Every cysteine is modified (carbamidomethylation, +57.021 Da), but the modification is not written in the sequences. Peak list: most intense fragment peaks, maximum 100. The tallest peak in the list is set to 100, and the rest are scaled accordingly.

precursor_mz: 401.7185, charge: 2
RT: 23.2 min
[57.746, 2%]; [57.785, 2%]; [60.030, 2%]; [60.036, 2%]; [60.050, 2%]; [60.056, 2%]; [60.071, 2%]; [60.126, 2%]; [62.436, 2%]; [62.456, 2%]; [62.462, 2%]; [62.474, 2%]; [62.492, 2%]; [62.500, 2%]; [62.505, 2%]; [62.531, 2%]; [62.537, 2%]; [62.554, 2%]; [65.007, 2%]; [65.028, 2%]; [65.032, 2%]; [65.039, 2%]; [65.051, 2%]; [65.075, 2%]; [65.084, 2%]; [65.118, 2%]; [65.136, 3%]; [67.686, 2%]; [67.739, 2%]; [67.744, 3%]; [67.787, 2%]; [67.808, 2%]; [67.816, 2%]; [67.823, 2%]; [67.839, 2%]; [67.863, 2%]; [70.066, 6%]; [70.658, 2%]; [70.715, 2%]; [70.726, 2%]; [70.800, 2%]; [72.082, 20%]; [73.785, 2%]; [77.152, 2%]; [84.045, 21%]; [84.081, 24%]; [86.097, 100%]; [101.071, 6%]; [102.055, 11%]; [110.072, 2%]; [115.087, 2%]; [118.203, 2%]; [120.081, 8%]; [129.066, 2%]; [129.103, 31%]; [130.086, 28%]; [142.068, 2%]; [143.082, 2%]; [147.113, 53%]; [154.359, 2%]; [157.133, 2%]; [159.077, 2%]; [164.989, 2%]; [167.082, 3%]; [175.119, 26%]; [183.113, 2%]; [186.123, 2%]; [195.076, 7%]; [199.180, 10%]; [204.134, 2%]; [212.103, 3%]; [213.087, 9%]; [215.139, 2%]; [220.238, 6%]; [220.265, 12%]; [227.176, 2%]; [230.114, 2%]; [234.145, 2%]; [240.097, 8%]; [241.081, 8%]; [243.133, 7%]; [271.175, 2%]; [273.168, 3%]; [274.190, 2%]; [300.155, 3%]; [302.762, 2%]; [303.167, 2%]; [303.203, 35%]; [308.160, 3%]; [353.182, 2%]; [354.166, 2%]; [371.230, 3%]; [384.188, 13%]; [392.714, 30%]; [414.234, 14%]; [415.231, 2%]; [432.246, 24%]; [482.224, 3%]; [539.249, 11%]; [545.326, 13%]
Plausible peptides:
1. QELEGVK [highly likely]
Modifications: none
Formula: C34H59N9O13
Mass error: -1.0 ppm
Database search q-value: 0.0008
Taxon: Drosophila melanogaster
Precursor neutral mass: 801.422 Da
Ions assigned: 72.082: immonium V, 84.045: immonium E-H2O, 84.081: immonium K-NH3, 86.097: immonium L/I, 101.071: a1, 102.055: immonium E, 129.103: y1-H2O, 130.086: y1-NH3, 147.113: y1, 215.139: int. EL-CO, 230.114: a2, 240.097: b2-H2O, 241.081: b2-NH3, 243.133: int. EL, 273.168: y5++, 300.155: int. LEG, 303.203: y3, 353.182: b3-H2O, 354.166: b3-NH3, 392.714: p-H2O++, 414.234: y4-H2O, 432.246: y4, 482.224: b4-H2O, 539.249: b5-H2O, 545.326: y5

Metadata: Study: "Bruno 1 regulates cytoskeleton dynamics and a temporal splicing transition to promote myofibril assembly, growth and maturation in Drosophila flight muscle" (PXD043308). The sample under study is from Drosophila melanogaster. Sample details: material: flight muscle. Digestion was done with trypsin. For these measurements the instrument was Q Exactive HF and fragmentation was done by HCD.